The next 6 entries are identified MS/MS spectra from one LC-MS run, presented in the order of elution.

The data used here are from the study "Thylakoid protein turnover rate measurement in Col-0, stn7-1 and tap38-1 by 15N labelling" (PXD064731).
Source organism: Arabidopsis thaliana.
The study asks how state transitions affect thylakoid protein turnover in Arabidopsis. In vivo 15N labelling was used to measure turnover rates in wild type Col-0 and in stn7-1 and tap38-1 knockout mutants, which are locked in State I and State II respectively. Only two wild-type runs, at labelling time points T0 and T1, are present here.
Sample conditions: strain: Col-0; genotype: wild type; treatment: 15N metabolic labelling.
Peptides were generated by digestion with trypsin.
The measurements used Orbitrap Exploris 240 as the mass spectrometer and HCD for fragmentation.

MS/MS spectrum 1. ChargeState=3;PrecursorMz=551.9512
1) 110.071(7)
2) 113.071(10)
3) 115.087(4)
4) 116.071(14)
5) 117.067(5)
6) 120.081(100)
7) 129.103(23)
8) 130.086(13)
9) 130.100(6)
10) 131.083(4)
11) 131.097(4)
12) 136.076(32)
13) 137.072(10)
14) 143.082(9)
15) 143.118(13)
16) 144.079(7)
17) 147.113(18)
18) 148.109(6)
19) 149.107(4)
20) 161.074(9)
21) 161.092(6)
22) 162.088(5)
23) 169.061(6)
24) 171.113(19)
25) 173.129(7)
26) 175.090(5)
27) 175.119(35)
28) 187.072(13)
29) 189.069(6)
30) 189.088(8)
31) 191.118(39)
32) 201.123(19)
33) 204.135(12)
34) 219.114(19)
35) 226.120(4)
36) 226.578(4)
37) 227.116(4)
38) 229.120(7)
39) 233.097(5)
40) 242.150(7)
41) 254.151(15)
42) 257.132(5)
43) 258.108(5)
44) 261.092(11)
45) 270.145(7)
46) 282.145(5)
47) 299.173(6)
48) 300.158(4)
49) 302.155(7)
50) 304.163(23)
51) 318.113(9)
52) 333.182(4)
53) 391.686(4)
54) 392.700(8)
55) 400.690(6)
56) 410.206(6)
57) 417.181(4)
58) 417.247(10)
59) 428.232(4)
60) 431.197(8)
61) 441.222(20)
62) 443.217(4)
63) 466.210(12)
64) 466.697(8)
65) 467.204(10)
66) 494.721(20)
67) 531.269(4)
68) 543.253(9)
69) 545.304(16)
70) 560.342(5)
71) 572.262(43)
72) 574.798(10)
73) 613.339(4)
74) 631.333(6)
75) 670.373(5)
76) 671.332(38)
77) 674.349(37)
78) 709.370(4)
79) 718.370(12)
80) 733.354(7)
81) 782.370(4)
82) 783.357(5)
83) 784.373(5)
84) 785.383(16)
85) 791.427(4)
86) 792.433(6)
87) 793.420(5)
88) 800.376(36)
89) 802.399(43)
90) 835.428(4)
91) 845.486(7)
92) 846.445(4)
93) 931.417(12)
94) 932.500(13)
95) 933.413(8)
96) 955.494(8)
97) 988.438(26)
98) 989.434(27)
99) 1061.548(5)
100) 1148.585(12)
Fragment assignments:
147.113: y1 +K
204.135: y2 +G
333.182: y3 +E
560.342: y5 +KV
845.486: y8 +GEV
932.500: y9 +S
1061.548: y10 +E
531.269: y10++
1148.585: y11 +S
574.798: y11++
631.333: y12++ +L
718.370: y14++ +SS
219.114: b2 +FA
129.103: y1-H2O
130.086: y1-NH3
709.370: y14-H2O++
191.118: a2
120.081: immonium F
First choice: FASSLSESGEVKVEGK
Conf.: 99%
Probably co-isolated: EGIQEQLER, 2+, precursor 551.28. Ions: y1 175.119, b2 187.072, b3 300.158, y2 304.163, y3 417.247, y4 545.304, y5 674.349

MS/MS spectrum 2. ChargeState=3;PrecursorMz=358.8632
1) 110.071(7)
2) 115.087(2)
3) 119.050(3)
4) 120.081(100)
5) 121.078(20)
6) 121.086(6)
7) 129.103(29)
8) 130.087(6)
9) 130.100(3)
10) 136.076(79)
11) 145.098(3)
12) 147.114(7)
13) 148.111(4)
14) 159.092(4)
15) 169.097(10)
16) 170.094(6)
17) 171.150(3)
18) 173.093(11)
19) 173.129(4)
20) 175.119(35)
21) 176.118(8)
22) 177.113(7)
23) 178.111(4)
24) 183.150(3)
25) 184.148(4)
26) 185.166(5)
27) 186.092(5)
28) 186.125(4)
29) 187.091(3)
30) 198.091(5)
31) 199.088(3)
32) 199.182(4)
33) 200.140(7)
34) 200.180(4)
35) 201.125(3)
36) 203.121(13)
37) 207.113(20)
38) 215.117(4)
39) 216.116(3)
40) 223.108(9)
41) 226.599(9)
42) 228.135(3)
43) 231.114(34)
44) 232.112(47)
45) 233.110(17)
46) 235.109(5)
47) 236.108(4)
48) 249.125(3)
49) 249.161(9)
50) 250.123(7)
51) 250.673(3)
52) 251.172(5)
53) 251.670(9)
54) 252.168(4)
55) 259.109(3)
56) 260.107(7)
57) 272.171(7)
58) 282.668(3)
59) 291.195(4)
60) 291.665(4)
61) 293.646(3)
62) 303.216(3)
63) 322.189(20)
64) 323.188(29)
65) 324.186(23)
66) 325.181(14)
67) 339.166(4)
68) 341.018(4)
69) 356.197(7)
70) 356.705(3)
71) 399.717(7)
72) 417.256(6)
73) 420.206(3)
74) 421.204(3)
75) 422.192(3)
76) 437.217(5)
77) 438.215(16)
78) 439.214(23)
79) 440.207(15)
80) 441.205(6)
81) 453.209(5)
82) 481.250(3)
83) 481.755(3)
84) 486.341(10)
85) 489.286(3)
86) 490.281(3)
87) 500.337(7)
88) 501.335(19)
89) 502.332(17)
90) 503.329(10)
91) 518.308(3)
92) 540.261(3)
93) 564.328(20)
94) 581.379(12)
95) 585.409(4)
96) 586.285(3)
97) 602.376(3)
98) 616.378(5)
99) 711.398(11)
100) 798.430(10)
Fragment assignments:
175.119: y1 +R
303.216: y2 +K
417.256: y3 +N
564.328: y4 +F
282.668: y4++
711.398: y5 +F
356.197: y5++
798.430: y6 +S
399.717: y6++
481.250: y7++ +Y
249.161: a2
120.081: immonium F
136.076: immonium Y
481.755: y7++ 13C
First choice: LYSFFNKR
Conf.: 99%

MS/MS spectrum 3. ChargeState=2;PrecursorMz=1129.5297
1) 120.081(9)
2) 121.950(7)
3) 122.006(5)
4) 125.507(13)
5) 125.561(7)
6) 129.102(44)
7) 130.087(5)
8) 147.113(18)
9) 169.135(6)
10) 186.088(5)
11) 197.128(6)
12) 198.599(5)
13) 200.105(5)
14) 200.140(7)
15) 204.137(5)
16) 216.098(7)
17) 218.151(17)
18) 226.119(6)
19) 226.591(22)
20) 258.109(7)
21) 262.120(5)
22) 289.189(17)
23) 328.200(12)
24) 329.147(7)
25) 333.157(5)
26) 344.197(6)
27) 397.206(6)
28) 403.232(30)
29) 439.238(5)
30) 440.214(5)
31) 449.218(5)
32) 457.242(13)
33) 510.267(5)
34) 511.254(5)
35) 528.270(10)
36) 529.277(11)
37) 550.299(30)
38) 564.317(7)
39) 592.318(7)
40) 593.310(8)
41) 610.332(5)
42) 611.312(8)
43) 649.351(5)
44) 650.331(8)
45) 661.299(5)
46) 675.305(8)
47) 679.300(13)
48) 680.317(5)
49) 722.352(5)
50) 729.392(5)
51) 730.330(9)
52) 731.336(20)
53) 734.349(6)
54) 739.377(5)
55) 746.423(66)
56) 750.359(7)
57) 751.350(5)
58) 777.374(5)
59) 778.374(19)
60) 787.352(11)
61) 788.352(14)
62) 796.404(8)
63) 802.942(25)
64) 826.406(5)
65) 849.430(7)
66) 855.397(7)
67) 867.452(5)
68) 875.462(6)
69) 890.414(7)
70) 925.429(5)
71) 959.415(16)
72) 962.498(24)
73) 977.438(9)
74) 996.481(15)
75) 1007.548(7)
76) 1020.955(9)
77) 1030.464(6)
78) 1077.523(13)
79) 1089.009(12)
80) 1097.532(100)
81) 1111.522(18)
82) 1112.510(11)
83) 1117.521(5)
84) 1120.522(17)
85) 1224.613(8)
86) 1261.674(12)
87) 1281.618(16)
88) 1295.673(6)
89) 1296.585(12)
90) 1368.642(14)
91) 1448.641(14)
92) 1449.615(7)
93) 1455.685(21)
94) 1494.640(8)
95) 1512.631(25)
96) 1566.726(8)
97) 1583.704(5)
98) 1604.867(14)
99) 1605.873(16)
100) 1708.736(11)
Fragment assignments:
147.113: y1 +K
218.151: y2 +A
289.189: y3 +A
403.232: y4 +N
550.299: y5 +F
746.423: y7 +PV
875.462: y8 +E
962.498: y9 +S
1077.523: y10 +D
1281.618: y12 +GF
1368.642: y13 +S
1455.685: y14 +S
200.140: b2 +KA
328.200: b3 +Q
457.242: b4 +E
890.414: b8
977.438: b9 +S
1512.631: b14
1708.736: b16 +PV
1020.955: b19++ +FNA
129.102: y1-H2O
130.087: y1-NH3
729.392: y7-NH3
1566.726: y15-NH3
440.214: b4-NH3
510.267: b5-H2O
511.254: b5-NH3
739.377: b7-CH4SO
826.406: b8-CH4SO
1448.641: b14-CH4SO
1494.640: b14-H2O
1097.532: precursor-CH4SO++
1120.522: precursor-H2O++
169.135: internal PV-CO
186.088: internal NA
197.128: internal PV
200.105: internal AQ
216.098: internal QS
258.109: internal QE
262.120: internal FN
329.147: internal AQE
333.157: internal FNA
344.197: internal PVF
529.277: internal PVFNA
120.081: immonium F
First choice: KAQEAM[+15.9949]QSSGFDSEPVFNAAK
Conf.: 99%

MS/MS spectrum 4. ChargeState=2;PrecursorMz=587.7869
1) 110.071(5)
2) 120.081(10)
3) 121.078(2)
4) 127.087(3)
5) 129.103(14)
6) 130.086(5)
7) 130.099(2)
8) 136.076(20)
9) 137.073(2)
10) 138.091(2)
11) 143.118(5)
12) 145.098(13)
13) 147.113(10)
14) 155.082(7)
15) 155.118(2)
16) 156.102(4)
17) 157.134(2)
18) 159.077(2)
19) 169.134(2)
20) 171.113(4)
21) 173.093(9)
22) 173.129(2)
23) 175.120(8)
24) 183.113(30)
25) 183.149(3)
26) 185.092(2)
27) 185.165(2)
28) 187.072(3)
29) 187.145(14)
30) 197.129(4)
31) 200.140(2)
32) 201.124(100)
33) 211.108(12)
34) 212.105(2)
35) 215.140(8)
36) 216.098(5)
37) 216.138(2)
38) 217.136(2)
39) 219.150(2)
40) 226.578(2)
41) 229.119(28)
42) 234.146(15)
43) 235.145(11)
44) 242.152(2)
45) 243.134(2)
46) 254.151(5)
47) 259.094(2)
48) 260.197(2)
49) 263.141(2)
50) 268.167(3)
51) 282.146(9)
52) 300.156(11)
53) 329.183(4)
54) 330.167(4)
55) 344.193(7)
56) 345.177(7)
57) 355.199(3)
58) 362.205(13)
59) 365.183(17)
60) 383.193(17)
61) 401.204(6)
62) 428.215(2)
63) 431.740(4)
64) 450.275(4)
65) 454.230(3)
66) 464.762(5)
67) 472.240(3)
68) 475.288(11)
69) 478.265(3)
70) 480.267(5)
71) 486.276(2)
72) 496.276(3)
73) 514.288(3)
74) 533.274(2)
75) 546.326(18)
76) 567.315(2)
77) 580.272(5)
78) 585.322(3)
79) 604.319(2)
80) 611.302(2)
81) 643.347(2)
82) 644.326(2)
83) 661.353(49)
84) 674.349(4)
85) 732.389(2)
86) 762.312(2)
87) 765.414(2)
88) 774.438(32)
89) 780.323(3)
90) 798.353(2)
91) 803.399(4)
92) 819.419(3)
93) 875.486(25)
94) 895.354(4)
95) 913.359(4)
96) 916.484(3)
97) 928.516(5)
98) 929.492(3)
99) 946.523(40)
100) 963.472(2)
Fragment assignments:
175.120: y1 +R
674.349: y6
803.399: y7 +E
916.484: y8 +L
259.094: b2 +EE
First choice: EELEAELEGR
Conf.: 90%
Probably co-isolated: EVATLDALQSK, 2+, precursor 587.82. Ions: y1 147.113, b2 229.119, y2 234.146, b3 300.156, y3 362.205, b4 401.204, y4 475.288, b5 514.288, y5 546.326, y6 661.353, y7 774.438, y8 875.486, y9 946.523

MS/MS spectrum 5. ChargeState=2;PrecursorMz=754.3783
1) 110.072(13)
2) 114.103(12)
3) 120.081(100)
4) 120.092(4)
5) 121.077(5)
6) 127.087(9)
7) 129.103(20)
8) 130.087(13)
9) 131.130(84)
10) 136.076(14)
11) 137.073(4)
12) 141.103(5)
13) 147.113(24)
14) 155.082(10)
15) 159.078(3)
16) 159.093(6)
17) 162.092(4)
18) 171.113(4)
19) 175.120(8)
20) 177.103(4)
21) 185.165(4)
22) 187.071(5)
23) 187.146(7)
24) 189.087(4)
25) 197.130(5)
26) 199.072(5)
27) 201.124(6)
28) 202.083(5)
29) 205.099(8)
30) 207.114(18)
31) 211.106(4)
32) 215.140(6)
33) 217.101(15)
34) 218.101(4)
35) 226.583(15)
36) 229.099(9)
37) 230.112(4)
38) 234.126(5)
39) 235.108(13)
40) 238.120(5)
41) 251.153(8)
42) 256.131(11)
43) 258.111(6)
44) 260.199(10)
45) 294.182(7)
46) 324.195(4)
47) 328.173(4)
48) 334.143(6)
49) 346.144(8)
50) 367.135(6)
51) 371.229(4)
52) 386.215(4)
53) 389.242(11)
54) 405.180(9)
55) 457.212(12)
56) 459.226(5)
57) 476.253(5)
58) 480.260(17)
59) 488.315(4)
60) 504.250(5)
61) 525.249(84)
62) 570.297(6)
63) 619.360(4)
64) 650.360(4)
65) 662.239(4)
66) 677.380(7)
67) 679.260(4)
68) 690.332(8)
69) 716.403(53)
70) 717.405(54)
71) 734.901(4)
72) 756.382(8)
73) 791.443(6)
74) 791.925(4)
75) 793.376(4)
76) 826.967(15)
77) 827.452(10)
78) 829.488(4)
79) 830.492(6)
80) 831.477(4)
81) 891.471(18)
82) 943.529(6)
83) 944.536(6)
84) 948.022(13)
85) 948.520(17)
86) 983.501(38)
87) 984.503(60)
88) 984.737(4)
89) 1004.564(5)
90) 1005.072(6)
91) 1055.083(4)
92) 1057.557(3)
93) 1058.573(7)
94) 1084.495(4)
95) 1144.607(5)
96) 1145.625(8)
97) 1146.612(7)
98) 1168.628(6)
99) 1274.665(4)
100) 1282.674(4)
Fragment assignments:
147.113: y1 +K
260.199: y2 +L
389.242: y3 +E
488.315: y4 +V
619.360: y5 +M
716.403: y6 +P
829.488: y7 +I
943.529: y8 +N
1057.557: y9 +N
1144.607: y10 +S
235.108: b2 +FS
679.260: b6
129.103: y1-H2O
130.087: y1-NH3
371.229: y3-H2O
217.101: b2-H2O
346.144: b3-H2O
662.239: b6-NH3
207.114: a2
328.173: internal PMV
457.212: internal PMVE
570.297: internal PMVEL
120.081: immonium F
944.536: y8 13C
First choice: FSESNNIPMVELK
Conf.: 99%

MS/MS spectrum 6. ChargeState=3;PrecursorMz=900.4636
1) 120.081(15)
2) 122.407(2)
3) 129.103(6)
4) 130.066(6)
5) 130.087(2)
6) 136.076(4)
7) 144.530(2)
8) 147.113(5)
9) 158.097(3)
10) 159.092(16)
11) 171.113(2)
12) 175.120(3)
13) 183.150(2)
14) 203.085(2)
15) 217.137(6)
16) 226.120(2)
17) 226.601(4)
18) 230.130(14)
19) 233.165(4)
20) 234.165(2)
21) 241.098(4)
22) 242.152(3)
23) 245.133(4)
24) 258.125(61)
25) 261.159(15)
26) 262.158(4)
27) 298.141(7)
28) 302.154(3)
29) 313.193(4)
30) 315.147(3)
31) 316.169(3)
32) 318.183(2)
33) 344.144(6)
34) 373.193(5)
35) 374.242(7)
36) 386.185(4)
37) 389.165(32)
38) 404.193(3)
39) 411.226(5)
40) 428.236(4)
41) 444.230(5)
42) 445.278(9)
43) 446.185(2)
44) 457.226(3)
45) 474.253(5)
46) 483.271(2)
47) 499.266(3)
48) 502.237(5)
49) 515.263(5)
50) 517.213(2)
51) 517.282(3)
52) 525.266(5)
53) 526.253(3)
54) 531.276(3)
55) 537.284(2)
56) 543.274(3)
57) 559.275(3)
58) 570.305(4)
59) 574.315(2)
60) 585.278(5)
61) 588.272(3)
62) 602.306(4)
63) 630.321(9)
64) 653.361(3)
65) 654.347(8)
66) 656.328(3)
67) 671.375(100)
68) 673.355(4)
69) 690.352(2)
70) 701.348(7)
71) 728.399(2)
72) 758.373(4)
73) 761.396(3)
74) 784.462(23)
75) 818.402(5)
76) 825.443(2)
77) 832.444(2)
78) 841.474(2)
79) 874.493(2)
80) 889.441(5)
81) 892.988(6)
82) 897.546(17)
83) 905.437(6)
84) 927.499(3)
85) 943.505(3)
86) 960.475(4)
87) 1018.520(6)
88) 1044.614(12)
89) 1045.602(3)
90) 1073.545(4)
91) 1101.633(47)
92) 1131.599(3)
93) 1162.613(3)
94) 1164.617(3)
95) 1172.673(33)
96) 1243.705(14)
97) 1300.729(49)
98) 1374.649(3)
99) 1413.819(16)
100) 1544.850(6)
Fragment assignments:
175.120: y1 +R
690.352: y6
818.402: y8 +GA
889.441: y9 +A
960.475: y10 +A
1073.545: y11 +L
537.284: y11++
630.321: y13++ +SV
825.443: b8
120.081: immonium F
First choice: DVGQQLALAFNPEGSVLAAGAEDGTLR
Conf.: 90%